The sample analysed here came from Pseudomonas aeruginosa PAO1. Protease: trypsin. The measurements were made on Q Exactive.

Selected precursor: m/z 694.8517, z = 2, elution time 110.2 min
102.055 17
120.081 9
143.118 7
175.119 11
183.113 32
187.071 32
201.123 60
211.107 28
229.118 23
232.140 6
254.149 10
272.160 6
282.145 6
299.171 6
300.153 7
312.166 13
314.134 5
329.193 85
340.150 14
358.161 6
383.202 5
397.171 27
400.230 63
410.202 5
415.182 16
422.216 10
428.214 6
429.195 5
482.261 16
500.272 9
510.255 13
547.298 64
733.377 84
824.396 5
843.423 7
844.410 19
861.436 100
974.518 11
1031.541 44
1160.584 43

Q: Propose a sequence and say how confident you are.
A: EVEGIQWFAPGR
Est. probability: 99%

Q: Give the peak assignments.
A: a1 at 102.055, Imm-F at 120.081, y1 at 175.119, EG internal at 187.071, a2 at 201.123, b2-18 at 211.107, b2 at 229.118, y2 at 232.140, EGI-18 internal at 282.145, GIQ internal at 299.171, EGI internal at 300.153, y3-17 at 312.166, y3 at 329.193, b3-18 at 340.150, b3 at 358.161, y4-17 at 383.202, b4-18 at 397.171, y4 at 400.230, b4 at 415.182, EGIQ internal at 428.214, b5-18 at 510.255, y5 at 547.298, y6 at 733.377, b7-18 at 824.396, y7-17 at 844.410, y7 at 861.436, y8 at 974.518, y9 at 1031.541, y10 at 1160.584